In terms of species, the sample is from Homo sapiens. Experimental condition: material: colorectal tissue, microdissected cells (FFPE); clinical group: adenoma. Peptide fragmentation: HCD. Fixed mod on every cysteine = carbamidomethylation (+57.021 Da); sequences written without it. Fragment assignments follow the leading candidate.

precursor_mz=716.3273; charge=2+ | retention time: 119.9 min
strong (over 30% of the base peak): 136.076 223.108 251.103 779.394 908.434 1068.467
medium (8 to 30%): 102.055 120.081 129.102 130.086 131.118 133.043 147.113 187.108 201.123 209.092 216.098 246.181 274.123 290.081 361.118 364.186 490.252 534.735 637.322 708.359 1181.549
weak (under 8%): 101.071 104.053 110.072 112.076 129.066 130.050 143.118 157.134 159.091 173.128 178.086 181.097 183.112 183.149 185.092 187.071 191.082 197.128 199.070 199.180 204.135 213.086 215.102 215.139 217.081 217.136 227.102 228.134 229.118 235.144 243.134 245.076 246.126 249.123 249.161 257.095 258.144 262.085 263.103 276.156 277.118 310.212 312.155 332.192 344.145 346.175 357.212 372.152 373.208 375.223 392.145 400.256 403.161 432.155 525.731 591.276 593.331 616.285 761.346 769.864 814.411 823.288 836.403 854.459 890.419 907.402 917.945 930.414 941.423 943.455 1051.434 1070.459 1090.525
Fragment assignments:
102.06,immonium E
120.08,immonium F
129.10,y1-H2O
130.09,y1-NH3
133.04,immonium C(cam)
136.08,immonium Y
147.11,y1
201.12,int(EV-CO)
217.08,int(DE-CO)
223.11,a2
229.12,int(EV)
245.08,int(DE)
246.13,int(IC-CO)
246.18,y2
251.10,b2
262.09,int(CE-CO)
263.10,int(FD)
274.12,int(IC)
290.08,int(CE)
344.15,int(DEV)
346.18,b3-H2O
357.21,y3-H2O
361.12,int(CEA)
364.19,b3
375.22,y3
392.15,int(FDE)
403.16,int(ICE)
432.16,int(CEAA)
490.25,y4
525.73,y9-H2O++
534.74,y9++
591.28,y10++
637.32,y5
708.36,y6
779.39,y7
890.42,y8-H2O
908.43,y8
1051.43,y9-NH3
1068.47,y9
1181.55,y10
Proposed peptide: SYICEAAFDEVK
Probability: 99%
PTMs: only the fixed ones
Chemical formula: C63H94N14O22S
Calculated monoisotopic mass: 1430.6388 Da
Mass error: +0.9 ppm
Cleavages seen: 10 of 11
Protein: Lamina-associated polypeptide 2, isoform alpha (TMPO, P42166)
Protein's organism: Homo sapiens
Order not fixed by the main ion series: S1-Y2